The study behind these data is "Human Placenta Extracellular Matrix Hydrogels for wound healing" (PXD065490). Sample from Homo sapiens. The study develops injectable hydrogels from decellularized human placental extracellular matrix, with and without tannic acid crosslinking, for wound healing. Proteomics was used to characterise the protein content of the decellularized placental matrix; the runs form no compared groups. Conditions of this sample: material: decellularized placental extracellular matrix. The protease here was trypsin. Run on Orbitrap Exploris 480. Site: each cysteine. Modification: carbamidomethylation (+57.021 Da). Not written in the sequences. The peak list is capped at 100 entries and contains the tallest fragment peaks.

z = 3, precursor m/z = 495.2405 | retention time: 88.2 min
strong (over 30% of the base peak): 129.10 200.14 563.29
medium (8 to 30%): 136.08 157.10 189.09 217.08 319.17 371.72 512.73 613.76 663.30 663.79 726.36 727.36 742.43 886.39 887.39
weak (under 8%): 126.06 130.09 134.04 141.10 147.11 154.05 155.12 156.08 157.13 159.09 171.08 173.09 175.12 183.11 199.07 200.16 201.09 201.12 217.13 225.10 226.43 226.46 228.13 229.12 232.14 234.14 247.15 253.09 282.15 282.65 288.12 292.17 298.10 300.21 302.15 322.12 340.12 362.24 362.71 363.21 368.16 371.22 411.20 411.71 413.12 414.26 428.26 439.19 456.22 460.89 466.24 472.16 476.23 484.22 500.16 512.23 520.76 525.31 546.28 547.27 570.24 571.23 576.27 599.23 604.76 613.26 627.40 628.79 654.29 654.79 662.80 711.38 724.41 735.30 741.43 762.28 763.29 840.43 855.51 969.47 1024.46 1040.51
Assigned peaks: y1 +K at 147.11 | y2 +S at 234.14 | y3 +K at 362.24 | y4 +Y at 525.31 | y5 +W at 711.38 | y6 +E at 840.43 | y7 +E at 969.47 | y8 +A at 1040.51 | y8 2+ at 520.76 | y10 2+ +SE at 628.79 | b2 +NI at 228.13 | y1-H2O at 129.10 | y1-NH3 at 130.09 | y6-H2O 2+ at 411.71 | y7-H2O 2+ at 476.23 | y9-H2O 2+ at 576.27 | a2 at 200.14 | imm(Y) at 136.08 | imm(W) at 159.09
Peptide call: NISEAEEWYKSK [high]
Modified residues: none
Mass error: +0.4 ppm
Intensity explained: 31%
Organism: Homo sapiens
Neutral mass: 1482.700 Da
Likely co-fragmented peptide: GVVSDHCYPFSGR (3+, m/z 494.23): b2 at 157.10 | y1 at 175.12 | y2 at 232.14 | y3 at 319.17 | y4 at 466.24 | y5 at 563.29 | y6 at 726.36 | y7 at 886.39